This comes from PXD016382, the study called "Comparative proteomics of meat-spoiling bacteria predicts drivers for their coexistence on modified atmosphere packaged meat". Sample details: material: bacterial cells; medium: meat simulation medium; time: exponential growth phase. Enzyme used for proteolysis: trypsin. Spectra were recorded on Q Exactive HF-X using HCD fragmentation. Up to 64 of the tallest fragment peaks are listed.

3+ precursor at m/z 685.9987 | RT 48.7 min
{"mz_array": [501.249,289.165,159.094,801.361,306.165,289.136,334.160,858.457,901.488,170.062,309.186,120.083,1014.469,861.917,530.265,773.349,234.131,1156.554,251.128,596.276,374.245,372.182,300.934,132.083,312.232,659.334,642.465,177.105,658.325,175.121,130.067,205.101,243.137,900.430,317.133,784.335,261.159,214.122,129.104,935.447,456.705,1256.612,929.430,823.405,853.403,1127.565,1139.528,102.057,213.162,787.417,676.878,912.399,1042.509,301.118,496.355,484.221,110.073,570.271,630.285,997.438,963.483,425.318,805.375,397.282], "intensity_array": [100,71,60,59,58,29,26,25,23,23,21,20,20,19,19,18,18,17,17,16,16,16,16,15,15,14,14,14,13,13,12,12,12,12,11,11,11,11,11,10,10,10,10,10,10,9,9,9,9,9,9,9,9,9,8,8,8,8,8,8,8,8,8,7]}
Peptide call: WFLSEHEINVNGEPDNR (99%)
PTMs: none | Chemical formula: C90H130N26O30 | Theoretical neutral mass: 2054.9446 Da | Precursor error: +14.4 ppm | Backbone bonds with an ion: 12 of 16 | Order not shown by the fragments: S4-H6, N11-G12, P14-D15
Explained peaks: immonium E (102.057), immonium H (110.073), immonium F (120.083), immonium W (159.094), y1 (175.121), int. NV (214.122), int. EI (243.137), y4²⁺ (251.128), y2 (289.165), int. NGE (301.118), a2 (306.165), b2 (334.160), y4-NH3 (484.221), y4 (501.249), b9-NH3²⁺ (570.271), y5 (630.285), y7-NH3 (784.335), y7 (801.361), y14²⁺ (805.375), y15-NH3²⁺ (853.403), y15²⁺ (861.917), y8 (900.430), b7 (929.430), y16²⁺ (935.447), y9-NH3 (997.438), y9 (1014.469), b8 (1042.509), y10 (1127.565), b9-NH3 (1139.528), b9 (1156.554), y11 (1256.612)